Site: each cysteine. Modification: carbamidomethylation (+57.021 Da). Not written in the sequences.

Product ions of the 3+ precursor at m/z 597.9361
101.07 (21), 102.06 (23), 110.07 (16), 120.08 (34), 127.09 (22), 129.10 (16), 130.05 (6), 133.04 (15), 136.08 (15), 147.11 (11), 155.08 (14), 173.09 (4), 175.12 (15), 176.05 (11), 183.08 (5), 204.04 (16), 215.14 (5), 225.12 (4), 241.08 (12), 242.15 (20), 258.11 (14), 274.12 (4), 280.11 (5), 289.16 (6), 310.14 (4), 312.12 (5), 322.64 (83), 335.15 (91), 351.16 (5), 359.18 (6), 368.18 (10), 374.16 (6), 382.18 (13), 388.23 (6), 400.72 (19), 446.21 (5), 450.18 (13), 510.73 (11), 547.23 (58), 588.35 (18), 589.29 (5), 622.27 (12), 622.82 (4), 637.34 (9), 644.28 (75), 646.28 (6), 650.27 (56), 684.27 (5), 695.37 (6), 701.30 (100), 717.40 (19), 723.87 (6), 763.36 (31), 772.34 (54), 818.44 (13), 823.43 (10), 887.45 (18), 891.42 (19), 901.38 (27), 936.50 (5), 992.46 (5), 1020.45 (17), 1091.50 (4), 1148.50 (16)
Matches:
1. GRCFELQEAGPPDCR (high)
Molecular formula: C73H114N24O25S2; Monoisotopic mass: 1790.7828 Da; Intensity explained: 75%; Bonds covered: 11 of 14; Protein match: Autotaxin (ENPP2, F6YGP1); Residues: 155-169; Residues whose order the peaks leave open: G1-C3, F4-E5
Fragment annotation:
101.07 21 immonium Q
102.06 23 immonium E
110.07 16 unassigned
120.08 34 immonium F
127.09 22 internal GP-CO
129.10 16 unassigned
130.05 6 unassigned
133.04 15 immonium C(cam)
136.08 15 unassigned
147.11 11 unassigned
155.08 14 internal GP
173.09 4 unassigned
175.12 15 y1+
176.05 11 unassigned
183.08 5 unassigned
204.04 16 unassigned
215.14 5 unassigned
225.12 4 unassigned
241.08 12 unassigned
242.15 20 internal LQ
258.11 14 internal QE
274.12 4 y4++
280.11 5 unassigned
289.16 6 unassigned
310.14 4 internal PPD
312.12 5 unassigned
322.64 83 y5++
335.15 91 y2+
351.16 5 y6++
359.18 6 unassigned
368.18 10 unassigned
374.16 6 b3+
382.18 13 b6++
388.23 6 unassigned
400.72 19 unassigned
446.21 5 b7++
450.18 13 y3+
510.73 11 b8++
547.23 58 y4+
588.35 18 unassigned
589.29 5 unassigned
622.27 12 a5+
622.82 4 unassigned
637.34 9 unassigned
644.28 75 y5+
646.28 6 unassigned
650.27 56 b5+
684.27 5 y6-NH3+
695.37 6 unassigned
701.30 100 y6+
717.40 19 unassigned
723.87 6 unassigned
763.36 31 b6+
772.34 54 y7+
818.44 13 unassigned
823.43 10 unassigned
887.45 18 unassigned
891.42 19 b7+
901.38 27 y8+
936.50 5 unassigned
992.46 5 a8+
1020.45 17 b8+
1091.50 4 b9+
1148.50 16 b10+

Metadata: This sample is of Macaca mulatta origin. Recorded for this sample: material: cerebrospinal fluid. The proteins had been digested by trypsin. Fragmentation was carried out by HCD, with Q Exactive as the instrument.